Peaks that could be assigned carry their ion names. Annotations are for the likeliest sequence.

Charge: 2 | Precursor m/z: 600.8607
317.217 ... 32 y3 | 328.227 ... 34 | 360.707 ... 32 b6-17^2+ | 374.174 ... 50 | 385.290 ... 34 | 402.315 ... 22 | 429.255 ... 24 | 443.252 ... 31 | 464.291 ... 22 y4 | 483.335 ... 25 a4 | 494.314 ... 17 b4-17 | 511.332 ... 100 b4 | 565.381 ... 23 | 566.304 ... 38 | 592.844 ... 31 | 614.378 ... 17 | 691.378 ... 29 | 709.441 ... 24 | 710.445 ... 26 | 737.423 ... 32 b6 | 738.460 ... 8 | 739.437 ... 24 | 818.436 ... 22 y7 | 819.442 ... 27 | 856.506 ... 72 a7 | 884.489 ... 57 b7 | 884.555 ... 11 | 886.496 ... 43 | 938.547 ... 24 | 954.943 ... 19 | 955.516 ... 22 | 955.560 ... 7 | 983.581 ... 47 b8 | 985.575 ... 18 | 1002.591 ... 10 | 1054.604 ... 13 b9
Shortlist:
1) RLIQPEFVAK, 99%
Modifications: none
Calculated mass: 1199.7026 Da
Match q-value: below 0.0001
From protein: tRNA (guanine-N(7)-)-methyltransferase (trmB, B8GX04)
Taxon: Caulobacter vibrioides
Neutral mass: 1199.707 Da

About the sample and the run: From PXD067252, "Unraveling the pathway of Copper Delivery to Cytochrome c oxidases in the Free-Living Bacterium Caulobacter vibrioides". Taxonomy: Caulobacter vibrioides NA1000. Experimental condition: strain: NA1000; material: whole cells. Digestion was done with trypsin. Instrument | timsTOF Pro.